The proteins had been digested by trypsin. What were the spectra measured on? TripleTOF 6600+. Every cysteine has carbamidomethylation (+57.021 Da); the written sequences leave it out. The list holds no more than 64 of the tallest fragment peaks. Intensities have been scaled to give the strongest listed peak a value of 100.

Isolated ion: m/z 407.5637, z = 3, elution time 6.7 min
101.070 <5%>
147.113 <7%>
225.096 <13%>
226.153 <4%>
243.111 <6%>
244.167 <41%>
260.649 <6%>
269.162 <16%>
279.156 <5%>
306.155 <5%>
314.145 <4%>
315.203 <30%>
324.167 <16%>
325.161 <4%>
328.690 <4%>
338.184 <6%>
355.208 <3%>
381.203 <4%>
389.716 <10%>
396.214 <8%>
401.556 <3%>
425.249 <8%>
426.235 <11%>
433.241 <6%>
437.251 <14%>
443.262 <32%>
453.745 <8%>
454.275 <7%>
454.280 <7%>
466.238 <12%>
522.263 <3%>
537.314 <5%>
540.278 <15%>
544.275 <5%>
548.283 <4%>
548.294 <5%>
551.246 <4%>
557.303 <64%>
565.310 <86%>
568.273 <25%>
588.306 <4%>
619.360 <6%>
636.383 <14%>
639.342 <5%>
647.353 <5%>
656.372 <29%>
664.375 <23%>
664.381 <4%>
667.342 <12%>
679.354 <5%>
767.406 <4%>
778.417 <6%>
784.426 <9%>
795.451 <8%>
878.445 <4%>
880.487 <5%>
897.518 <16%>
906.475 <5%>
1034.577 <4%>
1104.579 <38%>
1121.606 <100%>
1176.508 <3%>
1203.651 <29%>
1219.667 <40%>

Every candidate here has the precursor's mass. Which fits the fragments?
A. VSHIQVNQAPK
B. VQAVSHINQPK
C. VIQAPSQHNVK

Candidate A, VSHIQVNQAPK. Matched b and y fragment ions: 20 for A, 3 for B and 2 for C.

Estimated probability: 99%
What each peak is: y1 +K at 147.113, y2 +P at 244.167, y3 +A at 315.203, y4 +Q at 443.262, y5 +N at 557.303, y5²⁺ at 279.156, y6 +V at 656.372, y6²⁺ at 328.690, y7 +Q at 784.426, y8 +I at 897.518, y9 +H at 1034.577, y10 +S at 1121.606, b3 +VSH at 324.167, b4 +I at 437.251, b5 +Q at 565.310, b6 +V at 664.375, b7 +N at 778.417, b7²⁺ at 389.716, b8 +Q at 906.475, b8²⁺ at 453.745, y2-H2O at 226.153, y4-H2O at 425.249, y4-NH3 at 426.235, y5-NH3 at 540.278, y6-NH3 at 639.342, y7-NH3 at 767.406, y8-NH3 at 880.487, y10-NH3 at 1104.579, b3-H2O at 306.155, b5-NH3 at 548.283, b6-NH3 at 647.353, b7-NH3²⁺ at 381.203, a5 at 537.314, a6 at 636.383, precursor-H2O³⁺ at 401.556, SH internal at 225.096, NQ internal at 243.111, NQA internal at 314.145, SHI internal at 338.184, SHIQ internal at 466.238, immonium Q at 101.070